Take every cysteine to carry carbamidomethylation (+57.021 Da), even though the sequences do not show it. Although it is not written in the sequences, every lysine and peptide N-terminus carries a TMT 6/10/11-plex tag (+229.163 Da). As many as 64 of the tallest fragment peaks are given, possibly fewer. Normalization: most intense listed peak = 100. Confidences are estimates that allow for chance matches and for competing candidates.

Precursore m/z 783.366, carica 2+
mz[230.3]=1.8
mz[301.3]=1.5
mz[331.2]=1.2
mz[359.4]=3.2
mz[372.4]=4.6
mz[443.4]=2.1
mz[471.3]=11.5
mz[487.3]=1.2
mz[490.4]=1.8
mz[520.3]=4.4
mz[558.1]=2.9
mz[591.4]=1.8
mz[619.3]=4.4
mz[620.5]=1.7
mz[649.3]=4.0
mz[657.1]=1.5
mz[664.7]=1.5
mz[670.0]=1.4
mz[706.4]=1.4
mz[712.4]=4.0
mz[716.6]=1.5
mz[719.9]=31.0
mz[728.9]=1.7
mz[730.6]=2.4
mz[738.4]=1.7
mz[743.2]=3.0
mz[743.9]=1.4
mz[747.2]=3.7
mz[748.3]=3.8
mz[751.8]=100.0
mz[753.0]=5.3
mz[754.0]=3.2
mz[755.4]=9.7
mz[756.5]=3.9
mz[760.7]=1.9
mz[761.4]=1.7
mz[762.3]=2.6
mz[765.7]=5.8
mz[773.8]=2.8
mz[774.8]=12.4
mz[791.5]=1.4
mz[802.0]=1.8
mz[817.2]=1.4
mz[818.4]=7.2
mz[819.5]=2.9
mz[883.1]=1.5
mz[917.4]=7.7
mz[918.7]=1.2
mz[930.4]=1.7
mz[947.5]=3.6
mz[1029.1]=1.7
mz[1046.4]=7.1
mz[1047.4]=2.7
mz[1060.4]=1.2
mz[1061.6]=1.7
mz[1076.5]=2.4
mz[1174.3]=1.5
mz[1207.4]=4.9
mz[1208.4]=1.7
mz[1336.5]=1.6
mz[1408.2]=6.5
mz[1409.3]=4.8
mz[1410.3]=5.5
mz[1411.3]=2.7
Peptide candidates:
- EMEQAVEQCGR [0.99]
PTMs: only the fixed ones; Calculated mass: 1564.7177 Da; Intensity explained: 19%; Backbone bonds with an ion: 7 of 10; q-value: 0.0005; Observed mass: 1564.717 Da
Peak assignments: 359.4 is b1, 520.3 is y4, 619.3 is b3, 620.5 is b3 iso1, 649.3 is y5, 747.2 is b4, 748.3 is y6, 818.4 is b5, 917.4 is b6, 947.5 is y8, 1046.4 is b7, 1047.4 is b7 iso1, 1076.5 is y9, 1207.4 is y10, 1208.4 is y10 iso1

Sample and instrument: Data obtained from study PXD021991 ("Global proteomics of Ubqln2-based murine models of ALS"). Species listed for the study: Homo sapiens and Mus musculus. Conditions of this sample: material: hippocampus; tmt channels: Ubqln2 knockout and wild type littermates mixed; method: TMT10-plex SPS-MS3, Orbitrap Fusion; fraction: 4. enzyme=trypsin. The experiment used CID for fragmentation. The fragment scans are low resolution (about ±0.5 m/z).